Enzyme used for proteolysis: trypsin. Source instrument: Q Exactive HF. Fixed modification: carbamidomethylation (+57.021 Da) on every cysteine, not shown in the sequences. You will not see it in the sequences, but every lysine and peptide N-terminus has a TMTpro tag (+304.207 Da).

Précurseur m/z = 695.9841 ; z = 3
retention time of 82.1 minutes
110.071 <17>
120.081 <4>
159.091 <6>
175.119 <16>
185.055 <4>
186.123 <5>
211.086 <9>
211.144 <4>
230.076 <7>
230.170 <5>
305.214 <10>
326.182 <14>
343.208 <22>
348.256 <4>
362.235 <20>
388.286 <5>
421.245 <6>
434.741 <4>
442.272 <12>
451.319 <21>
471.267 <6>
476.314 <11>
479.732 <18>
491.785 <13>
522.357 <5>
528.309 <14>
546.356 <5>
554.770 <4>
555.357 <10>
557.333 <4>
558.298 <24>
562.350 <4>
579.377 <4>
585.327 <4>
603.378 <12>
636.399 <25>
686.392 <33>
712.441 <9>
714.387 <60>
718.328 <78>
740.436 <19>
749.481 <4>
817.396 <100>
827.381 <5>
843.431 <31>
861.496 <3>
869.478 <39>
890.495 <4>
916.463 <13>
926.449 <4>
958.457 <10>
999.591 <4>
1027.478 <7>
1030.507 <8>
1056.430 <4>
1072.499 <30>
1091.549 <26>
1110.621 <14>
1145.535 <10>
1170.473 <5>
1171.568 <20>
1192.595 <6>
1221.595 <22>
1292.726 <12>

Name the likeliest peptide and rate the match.
GPS(ph)WEDNVVCSQPAR (99%)

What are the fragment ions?
y7 = 817.396; y6 = 718.328; b4-H3PO4 = 714.387; b5-H3PO4 = 843.431; b7-H3PO4 = 1072.499; y5 = 558.298; y3 = 343.208; b8-H3PO4 = 1171.568; b1 = 362.235; y1 = 175.119; y3-NH3 = 326.182; b3-H3PO4 = 528.309; y8 = 916.463; whole tag = 305.214; b6-H3PO4 = 958.457; y10 = 1145.535; y9 = 1030.507; int(DN) = 230.076; imm W = 159.091; y4 = 471.267; b7 = 1170.473; b6 = 1056.430